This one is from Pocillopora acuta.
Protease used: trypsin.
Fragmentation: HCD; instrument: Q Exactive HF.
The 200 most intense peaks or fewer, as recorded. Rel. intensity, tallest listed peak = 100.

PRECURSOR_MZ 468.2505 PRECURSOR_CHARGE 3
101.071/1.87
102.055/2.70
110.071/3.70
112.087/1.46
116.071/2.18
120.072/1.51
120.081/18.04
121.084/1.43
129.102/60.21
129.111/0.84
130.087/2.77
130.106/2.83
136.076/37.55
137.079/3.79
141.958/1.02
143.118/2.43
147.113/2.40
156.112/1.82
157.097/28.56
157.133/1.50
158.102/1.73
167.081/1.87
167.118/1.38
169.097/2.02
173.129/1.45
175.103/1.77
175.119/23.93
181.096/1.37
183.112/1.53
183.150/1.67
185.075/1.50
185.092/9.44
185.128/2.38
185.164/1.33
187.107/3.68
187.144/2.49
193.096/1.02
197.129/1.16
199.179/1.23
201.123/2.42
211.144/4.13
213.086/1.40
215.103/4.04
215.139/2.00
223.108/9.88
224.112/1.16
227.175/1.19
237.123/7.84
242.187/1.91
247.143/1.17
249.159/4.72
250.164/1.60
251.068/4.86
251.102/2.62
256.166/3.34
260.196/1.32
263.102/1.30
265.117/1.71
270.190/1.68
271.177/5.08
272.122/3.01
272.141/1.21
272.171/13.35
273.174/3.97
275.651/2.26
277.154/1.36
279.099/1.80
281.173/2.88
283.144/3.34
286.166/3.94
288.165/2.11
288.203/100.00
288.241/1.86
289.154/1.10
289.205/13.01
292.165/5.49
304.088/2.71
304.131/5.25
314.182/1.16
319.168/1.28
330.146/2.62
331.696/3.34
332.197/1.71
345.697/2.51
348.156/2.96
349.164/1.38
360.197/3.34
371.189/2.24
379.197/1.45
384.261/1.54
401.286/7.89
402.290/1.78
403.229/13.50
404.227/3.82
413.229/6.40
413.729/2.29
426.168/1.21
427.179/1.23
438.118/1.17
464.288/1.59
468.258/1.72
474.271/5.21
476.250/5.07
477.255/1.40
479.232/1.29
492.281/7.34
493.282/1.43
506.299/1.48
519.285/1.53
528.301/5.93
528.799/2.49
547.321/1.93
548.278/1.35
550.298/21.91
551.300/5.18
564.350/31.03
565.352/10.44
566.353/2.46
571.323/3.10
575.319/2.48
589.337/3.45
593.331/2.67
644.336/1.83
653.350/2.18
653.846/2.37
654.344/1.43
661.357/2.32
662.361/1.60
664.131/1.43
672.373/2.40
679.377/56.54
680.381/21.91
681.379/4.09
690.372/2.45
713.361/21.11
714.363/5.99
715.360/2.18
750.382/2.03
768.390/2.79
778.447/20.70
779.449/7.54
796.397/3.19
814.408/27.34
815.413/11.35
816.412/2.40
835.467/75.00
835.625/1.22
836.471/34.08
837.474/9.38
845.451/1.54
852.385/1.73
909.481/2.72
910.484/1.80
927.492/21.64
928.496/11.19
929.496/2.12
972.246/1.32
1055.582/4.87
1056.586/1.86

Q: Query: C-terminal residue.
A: R, arginine.

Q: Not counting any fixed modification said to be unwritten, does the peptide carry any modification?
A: No.

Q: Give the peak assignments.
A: 112.09 is immonium R-NH3, 120.08 is immonium F, 121.08 is immonium F isotope, 136.08 is immonium Y, 137.08 is immonium Y isotope, 157.10 is a(2), 158.10 is a(2) isotope, 167.08 is b(2)-H2O, 175.12 is y(1), 185.09 is b(2), 187.14 is internal LT-CO, 197.13 is internal LT-H2O, 215.14 is internal LT, 223.11 is internal SY-CO, 224.11 is internal SY-CO isotope, 237.12 is internal TY-CO, 242.19 is internal KL, 251.10 is internal SY, 263.10 is internal FD, 265.12 is internal TY, 270.19 is y(2)-H2O, 271.18 is y(2)-NH3, 275.65 is y(4)++, 286.17 is b(5)-H2O++, 288.20 is y(2), 289.21 is y(2) isotope, 292.17 is internal YK, 330.15 is b(3)-H2O, 345.70 is b(6)++, 348.16 is b(3), 379.20 is internal SYK, 403.23 is y(3), 426.17 is internal YFD, 476.25 is b(4), 477.26 is b(4) isotope, 492.28 is internal SYKL, 493.28 is internal SYKL isotope, 506.30 is internal YKLT, 528.30 is y(8)++, 528.80 is y(8)++ isotope, 550.30 is y(4), 551.30 is y(4) isotope, 571.32 is b(5)-H2O, 589.34 is b(5), 644.34 is y(10)-H2O++, 653.35 is y(10)++, 653.85 is y(10)++ isotope, 654.34 is y(10)++ 2nd isotope, 672.37 is b(6)-H2O, 713.36 is y(5), 714.36 is y(5) isotope, 796.40 is y(6)-H2O, 814.41 is y(6), 815.41 is y(6) isotope, 816.41 is y(6) 2nd isotope, 909.48 is y(7)-H2O, 910.48 is y(7)-H2O isotope, 927.49 is y(7), 928.50 is y(7) isotope, 929.50 is y(7) 2nd isotope, 1055.58 is y(8), 1056.59 is y(8) isotope

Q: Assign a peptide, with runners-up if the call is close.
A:
- PSYKLTYFDIR [near certain]

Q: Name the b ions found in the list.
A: b2, b3, b4, b5 and b6.